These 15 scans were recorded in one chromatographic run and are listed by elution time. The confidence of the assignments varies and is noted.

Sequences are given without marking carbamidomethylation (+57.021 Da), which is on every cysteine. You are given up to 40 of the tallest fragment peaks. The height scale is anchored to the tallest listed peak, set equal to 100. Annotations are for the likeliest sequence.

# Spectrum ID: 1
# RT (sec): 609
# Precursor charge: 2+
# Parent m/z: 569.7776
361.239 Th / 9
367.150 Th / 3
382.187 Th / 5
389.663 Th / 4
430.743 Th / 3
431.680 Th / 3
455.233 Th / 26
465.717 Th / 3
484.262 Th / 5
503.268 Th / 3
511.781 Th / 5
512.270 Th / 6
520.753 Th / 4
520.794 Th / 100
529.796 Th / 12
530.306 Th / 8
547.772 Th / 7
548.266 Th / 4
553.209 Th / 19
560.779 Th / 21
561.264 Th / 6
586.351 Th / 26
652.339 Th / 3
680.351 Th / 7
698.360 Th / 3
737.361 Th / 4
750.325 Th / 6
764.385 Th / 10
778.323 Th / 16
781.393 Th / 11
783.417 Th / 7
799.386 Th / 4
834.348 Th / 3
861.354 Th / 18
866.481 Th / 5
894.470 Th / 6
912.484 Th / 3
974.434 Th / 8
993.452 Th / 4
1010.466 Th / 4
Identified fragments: [(361.24, "y3 +TLK"), (586.35, "y5 +PQ"), (553.21, "b4"), (778.32, "b6 +PQ"), (389.66, "b6(2+)"), (455.23, "b4-H3PO4"), (680.35, "b6-H3PO4"), (781.39, "b7-H3PO4"), (861.35, "b7-H2O"), (431.68, "b7-NH3(2+)"), (894.47, "b8-H3PO4"), (974.43, "b8-H2O"), (750.33, "a6"), (520.79, "prec-H3PO4(2+)"), (560.78, "prec-H2O(2+)"), (561.26, "prec-NH3(2+)")]
First choice: TRQS(+79.97)PQTLK, 95%
Mass error: -12.0 ppm
Share of listed intensity explained: 71%

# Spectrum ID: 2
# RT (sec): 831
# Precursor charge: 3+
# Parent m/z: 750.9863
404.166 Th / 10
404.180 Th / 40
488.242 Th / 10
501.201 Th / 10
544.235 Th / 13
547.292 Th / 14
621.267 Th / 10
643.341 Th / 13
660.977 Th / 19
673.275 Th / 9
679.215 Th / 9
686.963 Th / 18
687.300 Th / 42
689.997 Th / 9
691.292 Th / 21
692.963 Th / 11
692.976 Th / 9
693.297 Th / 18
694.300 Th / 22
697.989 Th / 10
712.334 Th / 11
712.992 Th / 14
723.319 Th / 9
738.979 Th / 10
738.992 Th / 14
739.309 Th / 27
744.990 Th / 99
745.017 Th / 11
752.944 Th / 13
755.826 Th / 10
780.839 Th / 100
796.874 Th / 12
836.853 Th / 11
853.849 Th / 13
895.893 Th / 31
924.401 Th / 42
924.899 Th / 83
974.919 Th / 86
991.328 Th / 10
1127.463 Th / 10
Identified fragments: [(547.29, "y5"), (1127.46, "y10"), (780.84, "y15(2+)"), (895.89, "y17(2+) +TE"), (924.40, "y18(2+) +G"), (974.92, "y19(2+) +T"), (692.98, "y20(3+) +Q"), (404.18, "b4"), (691.29, "b7 +GTE"), (723.32, "y14-H2O(2+)"), (836.85, "y16-NH3(2+)"), (544.24, "b6-H2O"), (673.28, "b7-H2O"), (744.99, "prec-H2O(3+)"), (924.90, "y18(2+) isotope")]
First choice: SSQTGTEPGAAHTSS(+79.97)PQPSTSR, 65%; SSQTGTEPGAAHTS(+79.97)SPQPSTSR, 15%
Too few site-determining ions to place the modification firmly.

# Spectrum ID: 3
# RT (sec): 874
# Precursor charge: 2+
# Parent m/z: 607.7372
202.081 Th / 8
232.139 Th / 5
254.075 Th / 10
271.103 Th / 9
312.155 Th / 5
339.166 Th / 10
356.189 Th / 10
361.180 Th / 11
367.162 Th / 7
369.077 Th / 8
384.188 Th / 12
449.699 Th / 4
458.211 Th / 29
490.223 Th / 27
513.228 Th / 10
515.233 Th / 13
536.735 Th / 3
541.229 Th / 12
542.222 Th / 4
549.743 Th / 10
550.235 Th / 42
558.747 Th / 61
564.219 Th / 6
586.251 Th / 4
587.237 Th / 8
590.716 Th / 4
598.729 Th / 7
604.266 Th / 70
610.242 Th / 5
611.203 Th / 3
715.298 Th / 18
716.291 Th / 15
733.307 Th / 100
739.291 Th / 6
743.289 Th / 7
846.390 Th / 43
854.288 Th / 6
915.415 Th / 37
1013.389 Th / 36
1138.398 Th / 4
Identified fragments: [(232.14, "y2 +GR"), (361.18, "y3 +E"), (490.22, "y4 +E"), (604.27, "y5 +N"), (733.31, "y6 +E"), (367.16, "y6(2+)"), (846.39, "y7 +L"), (1013.39, "y8 +S(+79.97)"), (564.22, "y9(2+) +N"), (202.08, "b2 +SN"), (369.08, "b3 +S(+79.97)"), (611.20, "b5 +LE"), (854.29, "b7 +NE"), (586.25, "y5-H2O"), (587.24, "y5-NH3"), (715.30, "y6-H2O"), (915.42, "y8-H3PO4"), (458.21, "y8-H3PO4(2+)"), (515.23, "y9-H3PO4(2+)"), (271.10, "b3-H3PO4"), (384.19, "b4-H3PO4"), (513.23, "b5-H3PO4"), (558.75, "prec-H3PO4(2+)"), (598.73, "prec-H2O(2+)")]
First choice: SNS(+79.97)LENEEGR, 99%
Mass error: -1.1 ppm
Share of listed intensity explained: 78%

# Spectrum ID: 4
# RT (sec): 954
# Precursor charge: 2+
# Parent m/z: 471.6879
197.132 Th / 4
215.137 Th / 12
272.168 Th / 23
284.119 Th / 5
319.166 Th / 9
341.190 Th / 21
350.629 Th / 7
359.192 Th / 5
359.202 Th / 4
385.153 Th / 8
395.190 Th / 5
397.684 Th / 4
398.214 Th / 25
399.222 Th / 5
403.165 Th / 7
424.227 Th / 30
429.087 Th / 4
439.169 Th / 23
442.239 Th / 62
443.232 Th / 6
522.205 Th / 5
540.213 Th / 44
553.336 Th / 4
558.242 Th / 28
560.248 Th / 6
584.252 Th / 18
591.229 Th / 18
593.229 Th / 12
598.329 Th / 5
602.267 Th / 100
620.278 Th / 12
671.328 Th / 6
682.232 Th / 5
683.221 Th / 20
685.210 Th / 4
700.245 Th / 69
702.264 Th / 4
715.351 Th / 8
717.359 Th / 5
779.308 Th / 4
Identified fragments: [(272.17, "y2 +PR"), (439.17, "y3 +S(+79.97)"), (540.21, "y4 +T"), (700.25, "y5 +C"), (350.63, "y5(2+)"), (403.17, "b3 +ELC"), (341.19, "y3-H3PO4"), (442.24, "y4-H3PO4"), (522.21, "y4-H2O"), (602.27, "y5-H3PO4"), (682.23, "y5-H2O"), (683.22, "y5-NH3"), (715.35, "y6-H3PO4"), (385.15, "b3-H2O"), (215.14, "a2")]
First choice: ELCTS(+79.97)PR, 99%
Mass error: -6.9 ppm
Share of listed intensity explained: 64%

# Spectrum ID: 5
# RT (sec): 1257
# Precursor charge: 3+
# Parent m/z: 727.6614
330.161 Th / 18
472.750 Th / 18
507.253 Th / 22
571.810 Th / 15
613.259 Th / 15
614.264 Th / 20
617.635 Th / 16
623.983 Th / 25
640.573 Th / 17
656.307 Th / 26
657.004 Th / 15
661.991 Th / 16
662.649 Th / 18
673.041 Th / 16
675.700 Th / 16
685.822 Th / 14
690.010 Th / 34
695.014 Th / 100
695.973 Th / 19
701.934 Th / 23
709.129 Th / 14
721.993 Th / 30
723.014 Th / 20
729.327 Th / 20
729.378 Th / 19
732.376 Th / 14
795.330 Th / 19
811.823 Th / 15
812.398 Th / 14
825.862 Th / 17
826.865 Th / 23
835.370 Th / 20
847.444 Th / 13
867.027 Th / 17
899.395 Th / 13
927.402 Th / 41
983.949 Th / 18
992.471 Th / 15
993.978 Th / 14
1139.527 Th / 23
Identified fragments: [(847.44, "y8"), (472.75, "y9(2+) +P"), (927.40, "y17(2+)"), (983.95, "y18(2+) +L"), (656.31, "y18(3+)"), (732.38, "y7-H2O"), (507.25, "y10-H3PO4(2+)"), (825.86, "y15-H2O(2+)"), (992.47, "y19-H3PO4(2+)"), (1139.53, "b11-H3PO4"), (695.01, "prec-H3PO4(3+)"), (721.99, "prec-NH3(3+)")]
First choice: VDLGQNGEEKS(+79.97)PPNASHPPK, 90%
Mass error: -12.6 ppm
Share of listed intensity explained: 40%

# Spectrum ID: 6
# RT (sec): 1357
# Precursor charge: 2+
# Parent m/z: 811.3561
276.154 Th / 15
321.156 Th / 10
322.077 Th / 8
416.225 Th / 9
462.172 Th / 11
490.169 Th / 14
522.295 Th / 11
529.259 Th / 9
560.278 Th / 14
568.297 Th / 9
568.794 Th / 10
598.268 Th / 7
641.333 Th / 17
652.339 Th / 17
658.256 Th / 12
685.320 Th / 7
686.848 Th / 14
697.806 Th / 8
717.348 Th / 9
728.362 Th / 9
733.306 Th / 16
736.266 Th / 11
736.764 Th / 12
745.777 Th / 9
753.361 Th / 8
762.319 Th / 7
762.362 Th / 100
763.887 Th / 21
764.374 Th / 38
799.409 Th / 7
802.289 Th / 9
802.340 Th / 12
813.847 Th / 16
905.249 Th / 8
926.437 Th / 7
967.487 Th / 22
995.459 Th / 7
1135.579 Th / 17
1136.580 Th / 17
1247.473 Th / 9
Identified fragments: [(276.15, "y2 +EK"), (522.30, "y4 +FV"), (926.44, "y8"), (733.31, "y12(2+)"), (529.26, "b5"), (1247.47, "b11"), (995.46, "y9-H3PO4"), (685.32, "b7-H3PO4"), (762.36, "prec-H3PO4(2+)"), (802.34, "prec-H2O(2+)")]
First choice: VGKEDS(+79.97)SSTEFVEK, 80%; VGKEDSS(+79.97)STEFVEK, 10%; VGKEDSSS(+79.97)TEFVEK, 5%
Too few site-determining ions to place the modification firmly.

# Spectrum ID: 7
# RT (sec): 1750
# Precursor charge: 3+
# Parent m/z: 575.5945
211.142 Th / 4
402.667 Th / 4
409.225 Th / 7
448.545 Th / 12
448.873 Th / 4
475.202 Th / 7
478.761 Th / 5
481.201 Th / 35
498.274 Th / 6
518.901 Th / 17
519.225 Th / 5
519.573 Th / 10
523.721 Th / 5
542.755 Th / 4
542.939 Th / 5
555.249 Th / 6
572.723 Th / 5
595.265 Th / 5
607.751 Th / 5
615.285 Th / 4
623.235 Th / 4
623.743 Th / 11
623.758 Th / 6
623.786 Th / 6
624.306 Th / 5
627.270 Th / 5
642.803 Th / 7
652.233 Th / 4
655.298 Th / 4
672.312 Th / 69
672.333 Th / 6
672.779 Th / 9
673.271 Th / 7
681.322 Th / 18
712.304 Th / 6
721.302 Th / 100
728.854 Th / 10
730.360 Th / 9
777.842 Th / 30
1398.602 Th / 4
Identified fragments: [(409.23, "y3 +FSR"), (572.72, "y8(2+)"), (623.24, "y9(2+) +T"), (672.78, "y10(2+) +V"), (721.30, "y11(2+) +P"), (481.20, "y11(3+)"), (777.84, "y12(2+) +L"), (518.90, "y12(3+)"), (623.79, "y10-H3PO4(2+)"), (672.31, "y11-H3PO4(2+)"), (712.30, "y11-H2O(2+)"), (728.85, "y12-H3PO4(2+)"), (542.94, "prec-H3PO4(3+)"), (211.14, "internal LP"), (595.27, "internal PVTCH")]
First choice: AVLPVTCHRDS(+79.97)FSR, 65%; AVLPVTCHRDSFS(+79.97)R, 15%; AVLPVT(+79.97)CHRDSFSR, 5%
Too few site-determining ions to place the modification firmly.

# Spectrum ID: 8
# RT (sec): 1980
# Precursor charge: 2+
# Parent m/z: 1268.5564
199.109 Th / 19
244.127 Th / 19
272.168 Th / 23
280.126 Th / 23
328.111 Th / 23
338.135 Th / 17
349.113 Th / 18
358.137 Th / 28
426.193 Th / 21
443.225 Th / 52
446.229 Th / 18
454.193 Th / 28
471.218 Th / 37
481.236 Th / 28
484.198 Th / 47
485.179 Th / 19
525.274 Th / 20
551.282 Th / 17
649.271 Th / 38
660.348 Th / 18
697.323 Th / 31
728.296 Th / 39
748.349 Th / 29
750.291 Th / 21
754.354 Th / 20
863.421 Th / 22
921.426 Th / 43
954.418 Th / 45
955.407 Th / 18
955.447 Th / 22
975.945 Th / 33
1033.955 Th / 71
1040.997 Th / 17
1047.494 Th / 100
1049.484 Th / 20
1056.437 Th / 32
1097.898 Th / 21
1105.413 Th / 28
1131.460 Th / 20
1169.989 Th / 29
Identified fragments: [(649.27, "y6"), (748.35, "y7 +V"), (1047.49, "y10 +PTT"), (358.14, "b4"), (471.22, "b5 +I"), (697.32, "b7 +PE"), (954.42, "b9 +EQ"), (244.13, "y2-NH3"), (1041.00, "y20-H3PO4(2+)"), (454.19, "b5-NH3"), (443.23, "a5")]
First choice: AGDNIPEEQPVAST(+79.97)PTTVSDGENK, 50%; AGDNIPEEQPVAS(+79.97)TPTTVSDGENK, 40%
Too few site-determining ions to place the modification firmly.

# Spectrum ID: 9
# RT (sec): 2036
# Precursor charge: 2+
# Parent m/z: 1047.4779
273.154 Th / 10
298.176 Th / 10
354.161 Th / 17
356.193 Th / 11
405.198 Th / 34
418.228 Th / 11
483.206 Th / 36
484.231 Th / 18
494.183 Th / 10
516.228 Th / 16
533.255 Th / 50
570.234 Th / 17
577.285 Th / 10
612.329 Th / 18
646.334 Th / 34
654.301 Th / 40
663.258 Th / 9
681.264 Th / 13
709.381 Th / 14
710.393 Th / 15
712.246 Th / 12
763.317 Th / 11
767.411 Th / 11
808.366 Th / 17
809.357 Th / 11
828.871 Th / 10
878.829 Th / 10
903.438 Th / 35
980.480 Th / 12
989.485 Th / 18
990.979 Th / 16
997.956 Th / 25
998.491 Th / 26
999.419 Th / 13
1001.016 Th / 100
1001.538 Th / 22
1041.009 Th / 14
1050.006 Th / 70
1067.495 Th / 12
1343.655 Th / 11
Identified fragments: [(418.23, "y4"), (612.33, "y6 +PP"), (709.38, "y7 +P"), (997.96, "y20(2+)"), (484.23, "b5"), (654.30, "b7-H3PO4"), (808.37, "b9-H3PO4"), (998.49, "prec-H3PO4(2+)")]
First choice: VPASETS(+79.97)PGPPPMGPPPPSSK, 75%; VPASET(+79.97)SPGPPPMGPPPPSSK, 15%
Too few site-determining ions to place the modification firmly.

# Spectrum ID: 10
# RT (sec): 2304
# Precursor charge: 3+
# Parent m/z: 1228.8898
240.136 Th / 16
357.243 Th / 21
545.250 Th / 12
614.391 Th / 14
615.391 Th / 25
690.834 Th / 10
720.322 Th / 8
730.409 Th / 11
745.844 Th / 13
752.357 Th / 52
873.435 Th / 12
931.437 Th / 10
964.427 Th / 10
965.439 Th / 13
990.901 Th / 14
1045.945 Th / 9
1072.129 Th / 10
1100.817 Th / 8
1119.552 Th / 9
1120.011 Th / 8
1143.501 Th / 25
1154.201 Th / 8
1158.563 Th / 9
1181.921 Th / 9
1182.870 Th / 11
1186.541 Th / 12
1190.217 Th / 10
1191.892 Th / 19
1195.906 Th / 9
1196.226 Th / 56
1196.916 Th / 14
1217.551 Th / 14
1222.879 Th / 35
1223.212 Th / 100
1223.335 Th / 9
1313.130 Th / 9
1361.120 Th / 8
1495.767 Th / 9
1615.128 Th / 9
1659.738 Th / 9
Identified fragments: [(357.24, "y3 +PLK"), (614.39, "y5 +EK"), (1361.12, "y23(2+)"), (752.36, "b6"), (964.43, "b8 +PD"), (873.44, "b15(2+)"), (1119.55, "b19(2+)"), (240.14, "b2-H2O"), (1196.23, "prec-H3PO4(3+)"), (1222.88, "prec-H2O(3+)"), (1223.21, "prec-NH3(3+)")]
First choice: EKEDLHPDPEIQSVKDETFGEYS(+79.97)DSDEKPLK, 20%; EKEDLHPDPEIQSVKDETFGEYSDS(+79.97)DEKPLK, 15%; EKEDLHPDPEIQSVKDETFGEY(+79.97)SDSDEKPLK, 10%; EKEDLHPDPEIQS(+79.97)VKDETFGEYSDSDEKPLK, 5%
Too few site-determining ions to place the modification firmly.

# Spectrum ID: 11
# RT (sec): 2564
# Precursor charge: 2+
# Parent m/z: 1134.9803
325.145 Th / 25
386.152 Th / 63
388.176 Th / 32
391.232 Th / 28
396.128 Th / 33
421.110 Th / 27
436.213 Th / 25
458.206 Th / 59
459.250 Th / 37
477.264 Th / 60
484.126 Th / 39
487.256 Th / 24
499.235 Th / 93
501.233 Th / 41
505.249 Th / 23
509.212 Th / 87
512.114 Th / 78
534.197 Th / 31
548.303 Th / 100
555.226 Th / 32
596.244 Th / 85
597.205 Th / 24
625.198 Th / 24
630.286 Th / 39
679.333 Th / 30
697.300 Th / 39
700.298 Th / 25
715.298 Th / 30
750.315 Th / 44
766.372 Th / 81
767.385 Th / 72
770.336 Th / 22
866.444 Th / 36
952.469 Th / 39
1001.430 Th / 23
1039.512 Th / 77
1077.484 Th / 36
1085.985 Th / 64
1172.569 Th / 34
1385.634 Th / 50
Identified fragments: [(477.26, "y5"), (548.30, "y6 +A"), (679.33, "y7 +M"), (766.37, "y8 +S"), (952.47, "y10 +SV"), (1039.51, "y11 +S"), (1385.63, "y14 +SQM"), (512.11, "b4"), (625.20, "b5 +L"), (459.25, "y5-H2O"), (715.30, "b7-H3PO4"), (1001.43, "b10-H3PO4"), (484.13, "a4"), (597.21, "a5"), (1085.99, "prec-H3PO4(2+)"), (458.21, "internal PCLS"), (630.29, "internal PCLSTA")]
First choice: SS(+79.97)PCLSTASQMSSVSMASGSVK, 70%; S(+79.97)SPCLSTASQMSSVSMASGSVK, 20%; SSPCLS(+79.97)TASQMSSVSMASGSVK, 5%
Too few site-determining ions to place the modification firmly.

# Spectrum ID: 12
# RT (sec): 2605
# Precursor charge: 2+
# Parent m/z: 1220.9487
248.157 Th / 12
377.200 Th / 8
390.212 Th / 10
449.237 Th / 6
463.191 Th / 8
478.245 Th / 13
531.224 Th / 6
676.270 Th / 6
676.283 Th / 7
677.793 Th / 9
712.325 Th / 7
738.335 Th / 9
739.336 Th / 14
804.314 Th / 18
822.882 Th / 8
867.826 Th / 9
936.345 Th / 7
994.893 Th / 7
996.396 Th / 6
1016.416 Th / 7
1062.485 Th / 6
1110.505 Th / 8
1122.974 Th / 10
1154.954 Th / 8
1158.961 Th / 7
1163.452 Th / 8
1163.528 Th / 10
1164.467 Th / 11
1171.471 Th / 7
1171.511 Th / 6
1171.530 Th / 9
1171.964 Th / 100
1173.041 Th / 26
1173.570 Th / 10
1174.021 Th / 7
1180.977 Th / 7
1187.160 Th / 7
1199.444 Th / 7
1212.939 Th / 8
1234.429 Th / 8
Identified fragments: [(248.16, "y2 +TK"), (377.20, "y3 +E"), (478.25, "y4 +T"), (738.34, "y6 +EM"), (804.31, "b6"), (1234.43, "b10-H3PO4"), (867.83, "b14-H3PO4(2+)"), (1171.96, "prec-H3PO4(2+)")]
First choice: REEEMEMS(+79.97)DDEIEEMTETK, 90%
Mass error: -7.2 ppm
Share of listed intensity explained: 40%

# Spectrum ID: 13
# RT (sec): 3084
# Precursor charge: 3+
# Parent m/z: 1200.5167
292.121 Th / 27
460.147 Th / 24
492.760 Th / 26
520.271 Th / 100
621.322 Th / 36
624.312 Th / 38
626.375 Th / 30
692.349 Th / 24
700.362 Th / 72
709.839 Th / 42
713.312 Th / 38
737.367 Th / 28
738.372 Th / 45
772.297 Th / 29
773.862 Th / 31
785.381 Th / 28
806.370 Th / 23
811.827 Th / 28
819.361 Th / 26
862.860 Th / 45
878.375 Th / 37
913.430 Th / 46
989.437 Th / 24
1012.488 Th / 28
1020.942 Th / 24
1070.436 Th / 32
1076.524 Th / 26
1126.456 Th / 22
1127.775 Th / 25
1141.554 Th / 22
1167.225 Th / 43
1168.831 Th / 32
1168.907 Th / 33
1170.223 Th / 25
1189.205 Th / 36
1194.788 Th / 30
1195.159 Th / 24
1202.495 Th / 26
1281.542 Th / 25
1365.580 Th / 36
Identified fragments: [(520.27, "y4"), (621.32, "y5 +T"), (913.43, "y7 +EY"), (1012.49, "y8 +V"), (989.44, "y17(2+)"), (811.83, "b15(2+)"), (1070.44, "b11-NH3"), (713.31, "b14-H3PO4(2+)"), (1020.94, "b20-H3PO4(2+)")]
First choice: AHIANPS(+79.97)GASTECFVTDNADGTYQVEYTPFEK, 30%; AHIANPSGAS(+79.97)TECFVTDNADGTYQVEYTPFEK, 20%; AHIANPSGAST(+79.97)ECFVTDNADGTYQVEYTPFEK, 5%
Too few site-determining ions to place the modification firmly.

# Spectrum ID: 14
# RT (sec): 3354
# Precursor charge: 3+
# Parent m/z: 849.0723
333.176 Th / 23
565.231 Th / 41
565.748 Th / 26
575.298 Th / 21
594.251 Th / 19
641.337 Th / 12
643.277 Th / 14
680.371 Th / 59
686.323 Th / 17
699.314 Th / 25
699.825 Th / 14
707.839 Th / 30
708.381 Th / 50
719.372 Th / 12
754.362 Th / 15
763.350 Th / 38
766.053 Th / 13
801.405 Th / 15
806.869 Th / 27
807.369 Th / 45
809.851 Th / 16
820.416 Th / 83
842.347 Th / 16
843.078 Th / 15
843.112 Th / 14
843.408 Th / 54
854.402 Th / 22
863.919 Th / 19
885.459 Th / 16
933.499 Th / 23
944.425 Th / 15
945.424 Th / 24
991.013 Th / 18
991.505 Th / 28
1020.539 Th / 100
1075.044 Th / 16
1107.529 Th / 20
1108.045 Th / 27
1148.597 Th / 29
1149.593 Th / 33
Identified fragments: [(333.18, "y3 +GEK"), (719.37, "y6 +CLI"), (820.42, "y7 +T"), (933.50, "y8 +L"), (1020.54, "y9 +S"), (1148.60, "y10 +Q"), (708.38, "y13(2+) +GPL"), (801.41, "y15(2+) +GE"), (885.46, "y17(2+) +PA"), (991.01, "y20(2+) +PGG"), (1075.04, "y22(2+) +PA"), (565.23, "b5"), (944.43, "b10"), (565.75, "b12(2+) +GE"), (594.25, "b13(2+) +G"), (699.31, "b15(2+) +PL"), (763.35, "b16(2+) +Q"), (806.87, "b17(2+) +S"), (754.36, "b16-H2O(2+)"), (854.40, "b18-H2O(2+)"), (843.08, "prec-H2O(3+)"), (843.41, "prec-NH3(3+)"), (807.37, "b17(2+) isotope"), (1149.59, "y10 isotope")]
First choice: KTS(+79.97)PAPGGPAGEGPLQSLTCLIGEK, 90%; KT(+79.97)SPAPGGPAGEGPLQSLTCLIGEK, 10%
Too few site-determining ions to place the modification firmly.
Mass error: -13.5 ppm
Share of listed intensity explained: 69%

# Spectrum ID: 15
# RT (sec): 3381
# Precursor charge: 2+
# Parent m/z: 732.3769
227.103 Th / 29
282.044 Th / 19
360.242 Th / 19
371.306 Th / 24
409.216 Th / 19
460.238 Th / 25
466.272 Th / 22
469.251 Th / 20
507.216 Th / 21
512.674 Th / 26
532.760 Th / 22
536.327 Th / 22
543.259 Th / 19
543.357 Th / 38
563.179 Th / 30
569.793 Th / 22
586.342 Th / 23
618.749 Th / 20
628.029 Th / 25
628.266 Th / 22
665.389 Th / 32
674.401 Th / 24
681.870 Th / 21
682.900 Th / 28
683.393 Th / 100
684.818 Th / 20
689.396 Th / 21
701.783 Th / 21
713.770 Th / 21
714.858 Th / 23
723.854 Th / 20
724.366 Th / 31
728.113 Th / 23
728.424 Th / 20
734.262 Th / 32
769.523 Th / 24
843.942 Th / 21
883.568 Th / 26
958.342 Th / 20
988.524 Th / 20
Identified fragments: [(543.36, "y5"), (769.52, "y7 +LL"), (883.57, "y8 +N"), (681.87, "y12(2+)"), (563.18, "b5-H2O"), (683.39, "prec-H3PO4(2+)")]
First choice: TPSS(+79.97)QNLLALLAR, 30%; TPS(+79.97)SQNLLALLAR, 30%; T(+79.97)PSSQNLLALLAR, 25%
Too few site-determining ions to place the modification firmly.

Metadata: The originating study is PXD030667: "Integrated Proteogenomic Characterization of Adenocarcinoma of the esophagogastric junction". Material from Homo sapiens was analysed. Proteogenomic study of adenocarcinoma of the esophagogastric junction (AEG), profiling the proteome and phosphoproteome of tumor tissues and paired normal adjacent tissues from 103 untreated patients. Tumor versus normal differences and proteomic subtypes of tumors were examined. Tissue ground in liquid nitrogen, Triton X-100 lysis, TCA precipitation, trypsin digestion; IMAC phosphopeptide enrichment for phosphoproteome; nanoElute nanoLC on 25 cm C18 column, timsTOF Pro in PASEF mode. enzyme=trypsin.